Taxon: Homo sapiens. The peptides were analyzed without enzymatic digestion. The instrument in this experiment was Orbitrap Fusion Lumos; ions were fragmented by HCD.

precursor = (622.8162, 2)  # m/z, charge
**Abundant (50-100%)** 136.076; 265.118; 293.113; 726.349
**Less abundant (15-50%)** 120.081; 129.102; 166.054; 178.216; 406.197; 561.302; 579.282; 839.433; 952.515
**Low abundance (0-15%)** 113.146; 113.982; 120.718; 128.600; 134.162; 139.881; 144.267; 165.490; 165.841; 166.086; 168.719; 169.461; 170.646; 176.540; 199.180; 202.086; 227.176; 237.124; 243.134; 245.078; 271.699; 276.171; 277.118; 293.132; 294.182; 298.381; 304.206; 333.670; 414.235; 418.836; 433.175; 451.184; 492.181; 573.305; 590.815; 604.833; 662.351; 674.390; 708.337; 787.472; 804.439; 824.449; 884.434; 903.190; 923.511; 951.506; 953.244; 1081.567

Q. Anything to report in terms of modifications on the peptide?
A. Yes, the peptide carries oxidation on M10.

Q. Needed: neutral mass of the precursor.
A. In daltons, 1243.618, from (m/z − 1.00728) × 2.

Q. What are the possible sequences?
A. YELLFKEGVM(ox)
Match probability: 0.99
Alternative assignments: n/a

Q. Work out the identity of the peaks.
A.
- imm F, 120.08
- imm Y, 136.08
- y1, 166.05
- int LL-CO, 199.18
- int LL, 227.18
- int EL, 243.13
- y2, 265.12
- int FK, 276.17
- b2, 293.11
- b3, 406.20
- int KEGV, 414.24
- y4-H2O, 433.18
- y4, 451.18
- y5, 579.28
- precursor-CH4SO^2, 590.82
- y6-CH4SO, 662.35
- y6-H2O, 708.34
- y6, 726.35
- y7, 839.43
- y8, 952.52
- y9, 1081.57

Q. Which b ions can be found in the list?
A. b2 and b3.

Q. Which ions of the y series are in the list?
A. y1, y2, y4, y5, y6, y7, y8 and y9.